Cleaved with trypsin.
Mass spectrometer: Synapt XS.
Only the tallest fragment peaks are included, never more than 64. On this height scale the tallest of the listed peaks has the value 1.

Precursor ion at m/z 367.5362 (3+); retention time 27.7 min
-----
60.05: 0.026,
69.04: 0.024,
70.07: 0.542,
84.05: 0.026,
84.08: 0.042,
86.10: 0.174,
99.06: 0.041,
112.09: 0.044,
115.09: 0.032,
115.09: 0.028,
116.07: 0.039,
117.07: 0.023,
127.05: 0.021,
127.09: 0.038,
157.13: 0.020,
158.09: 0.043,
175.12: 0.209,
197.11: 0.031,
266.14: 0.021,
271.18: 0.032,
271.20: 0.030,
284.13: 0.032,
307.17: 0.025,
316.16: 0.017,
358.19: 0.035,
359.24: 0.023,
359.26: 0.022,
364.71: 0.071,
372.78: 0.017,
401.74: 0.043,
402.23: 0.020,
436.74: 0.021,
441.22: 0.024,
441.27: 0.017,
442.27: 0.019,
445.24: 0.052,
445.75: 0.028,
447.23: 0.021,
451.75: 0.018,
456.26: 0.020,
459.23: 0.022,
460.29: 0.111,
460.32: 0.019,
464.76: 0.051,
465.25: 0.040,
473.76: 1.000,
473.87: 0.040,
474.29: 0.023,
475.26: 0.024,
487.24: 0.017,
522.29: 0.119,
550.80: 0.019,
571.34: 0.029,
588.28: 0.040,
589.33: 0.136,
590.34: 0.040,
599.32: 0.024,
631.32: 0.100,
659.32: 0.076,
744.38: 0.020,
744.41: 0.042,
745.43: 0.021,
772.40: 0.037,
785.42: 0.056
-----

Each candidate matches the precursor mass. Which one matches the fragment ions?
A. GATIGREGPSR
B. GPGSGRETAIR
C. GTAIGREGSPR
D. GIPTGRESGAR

B fits best. Matched b and y ions: 2 for A, 9 for B, 2 for C and 2 for D.

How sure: 0.99
Annotation: {"175.12": "y1+", "359.24": "y3+", "460.29": "y4+", "589.33": "y5+", "745.43": "y6+", "401.74": "y7++", "445.24": "y8++", "473.76": "y9++", "522.29": "y10++", "158.09": "y1-NH3+", "271.18": "y2-NH3+", "364.71": "y6-NH3++", "785.42": "y7-NH3+", "464.76": "y9-H2O++", "465.25": "y9-NH3++", "127.09": "a2+", "550.80": "p++", "358.19": "internal-GSGR", "70.07": "immonium P", "86.10": "immonium L/I", "112.09": "immonium R-NH3"}